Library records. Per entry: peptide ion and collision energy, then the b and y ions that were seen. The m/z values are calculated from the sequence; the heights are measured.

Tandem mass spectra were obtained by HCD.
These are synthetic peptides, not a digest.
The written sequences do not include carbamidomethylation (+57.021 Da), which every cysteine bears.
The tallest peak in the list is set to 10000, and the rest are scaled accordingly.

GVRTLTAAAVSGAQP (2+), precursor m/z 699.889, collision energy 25
940.557[10000] "b10"
470.782[9521] "b10^2"
578.328[8159] "b13^2"
1155.648[6284] "b13"
841.489[6279] "b9"
116.071[6069] "y1"
421.248[6035] "b9^2"
642.357[5117] "b14^2"
542.809[4121] "b12^2"
1283.707[3975] "b14"
514.298[3484] "b11^2"
1027.589[3279] "b11"
244.129[3250] "y2"
770.452[2671] "b8"
459.220[2084] "y5"
699.415[1769] "b7"
1084.611[1522] "b12"
628.378[1230] "b6"
315.166[1057] "y3"
527.330[977] "b5"
558.288[846] "y6"
385.730[786] "b8^2"
372.188[717] "y4"
629.325[528] "y7"
313.198[487] "b3"
414.246[383] "b4"
985.531[121] "y11"
872.447[80] "y10"

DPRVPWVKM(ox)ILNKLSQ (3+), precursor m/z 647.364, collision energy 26
147.076[10000] "y1"
234.108[2848] "y2"
702.414[1980] "y6"
962.534[1689] "y8"
589.330[1642] "y5"
545.818[1401] "y9^2"
815.499[1384] "y7"
850.457[1293] "b7"
853.992[735] "b14^2"
978.552[711] "b8"
481.771[709] "y8^2"
619.839[672] "b10^2"
751.389[607] "b6"
1090.629[477] "y9"
468.257[448] "b4"
676.381[438] "b11^2"
563.297[415] "b9^2"
595.352[411] "y10^2"
864.503[408] "y14^2"
213.087[293] "b2"
475.287[252] "y4"

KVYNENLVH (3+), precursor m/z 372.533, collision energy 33
156.077[10000] "y1"
255.145[2405] "y2"
391.234[609] "b3"
368.229[491] "y3"
228.171[411] "b2"
482.272[224] "y4"
505.277[119] "b4"

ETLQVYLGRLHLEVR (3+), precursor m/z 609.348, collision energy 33
628.367[10000] "y10^2"
677.901[9512] "y11^2"
741.931[7461] "y12^2"
798.473[3757] "y13^2"
274.187[3062] "y2"
546.835[2371] "y9^2"
490.293[2134] "y8^2"
175.119[1160] "y1"
231.098[899] "b2"
848.996[662] "y14^2"
516.314[580] "y4"
653.373[422] "y5"
766.457[354] "y6"
403.230[291] "y3"
472.240[228] "b4"
571.309[157] "b5"
461.783[153] "y7^2"
904.477[57] "b8"

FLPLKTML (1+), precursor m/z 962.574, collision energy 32
702.422[10000] "y6"
261.160[8208] "b2"
492.285[7959] "y4"
358.213[5469] "b3"
700.439[4436] "b6"
831.480[2242] "b7"

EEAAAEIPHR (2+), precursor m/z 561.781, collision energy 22
409.231[10000] "y3"
722.394[4370] "y6"
651.357[3811] "y5"
522.315[3059] "y4"
432.738[2864] "y8^2"
864.469[2588] "y8"
259.092[2556] "b2"
793.432[2273] "y7"
330.130[1929] "b3"
601.246[1539] "b6"
401.167[1515] "b4"
714.330[1506] "b7"
472.204[1079] "b5"
175.119[820] "y1"
397.219[694] "y7^2"
497.259[593] "y9^2"
361.701[468] "y6^2"
312.178[297] "y2"
948.442[239] "b9"
811.383[59] "b8"
326.182[33] "y5^2"
993.511[28] "y9"

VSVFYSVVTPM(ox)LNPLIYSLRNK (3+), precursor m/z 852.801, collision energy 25
981.048[10000] "y17^2"
887.998[9717] "y15^2"
787.940[8027] "y13^2"
838.464[6685] "y14^2"
1062.580[6035] "y18^2"
937.532[4006] "y16^2"
1136.114[3206] "y19^2"
286.176[1760] "b3"
780.436[1307] "y6"
596.308[1282] "b5"
1103.657[1279] "y9"
433.245[1167] "b4"
187.108[1144] "b2"
1574.872[737] "y13"
881.477[686] "b8"
683.340[556] "b6"
782.408[546] "b7"
617.373[524] "y5"
552.332[495] "y9^2"
1185.648[418] "y20^2"
893.520[310] "y7"
1229.164[303] "y21^2"
417.257[233] "y3"

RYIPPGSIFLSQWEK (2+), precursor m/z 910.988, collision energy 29
433.256[10000] "b3"
1359.742[5420] "b12"
462.235[5352] "y3"
1388.721[4949] "y12"
1031.567[4246] "b9"
677.325[4058] "y5"
884.499[3972] "b8"
147.113[3562] "y1"
1144.651[3472] "b10"
276.155[2930] "y2"
1231.683[2771] "b11"
1545.821[2163] "b13"
572.829[1733] "b10^2"
1674.864[1700] "b14"
771.415[1663] "b7"
790.409[1650] "y6"
516.287[1560] "b9^2"
937.478[1171] "y7"
773.414[1152] "b13^2"
590.293[994] "y4"
616.345[976] "b11^2"
442.753[829] "b8^2"
694.864[821] "y12^2"
1291.668[804] "y11"
320.172[793] "b2"
1050.562[728] "y8"
530.309[655] "b4"
837.936[558] "b14^2"
1194.615[483] "y10"

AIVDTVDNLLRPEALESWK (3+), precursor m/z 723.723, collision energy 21
993.021[10000] "y17^2"
943.486[6318] "y16^2"
185.128[4270] "b2"
885.973[2321] "y15^2"
785.915[2002] "y13^2"
835.449[1685] "y14^2"
662.351[1615] "y5"
558.296[1206] "y9^2"
284.197[1146] "b3"
959.483[1026] "y8"
605.843[909] "b11^2"
500.271[471] "b5"
399.224[410] "b4"
728.401[379] "y12^2"
614.838[360] "y10^2"
599.340[234] "b6"
480.245[174] "y8^2"
1054.578[144] "b10"
671.380[119] "y11^2"
941.494[112] "b9"
147.113[83] "y1"
733.388[61] "y6"
420.224[57] "y3"
1210.679[57] "b11"
549.267[39] "y4"

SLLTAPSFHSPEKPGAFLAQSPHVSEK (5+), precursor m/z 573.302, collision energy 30
201.123[10000] "b2"
793.069[5176] "y22^3"
696.367[3452] "y6"
734.383[3174] "y14^2"
147.113[2964] "y1"
783.400[2527] "y7"
816.748[2395] "y23^3"
685.857[2262] "y13^2"
489.925[2260] "y14^3"
348.687[1791] "y6^2"
698.367[1621] "b13^2"
911.458[1537] "y8"
911.478[1537] "y17^2"
314.207[1495] "b3"
363.187[1328] "y3"
491.751[1323] "y9^2"
456.233[1245] "y8^2"
657.346[1223] "y12^2"
607.988[1169] "y17^3"
599.315[1110] "y5"
850.431[1046] "y24^3"
755.395[1002] "b22^3"
810.923[992] "b16^2"
982.495[985] "y9"
760.718[923] "y21^3"
682.685[893] "y19^3"
548.293[883] "y10^2"
569.798[826] "b11^2"
392.203[809] "y7^2"
954.994[798] "y18^2"
462.256[767] "y4"
517.272[762] "b15^3"
634.320[742] "b12^2"
636.999[742] "y18^3"
731.708[723] "y20^3"
300.161[501] "y5^2"
438.566[434] "y12^3"
498.265[430] "b14^3"

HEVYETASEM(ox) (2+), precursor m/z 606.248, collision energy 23
166.053[10000] "y1"
1046.443[6143] "b9"
830.368[5498] "b7"
382.128[4192] "y3"
917.400[3274] "b8"
295.096[2482] "y2"
658.283[2271] "b5"
759.331[1731] "b6"
554.213[1213] "y5"
453.165[1059] "y4"
529.241[669] "b4"
366.177[655] "b3"
267.109[524] "b2"
415.688[256] "b7^2"
683.255[228] "y6"
523.725[178] "b9^2"
846.319[168] "y7"
459.204[168] "b8^2"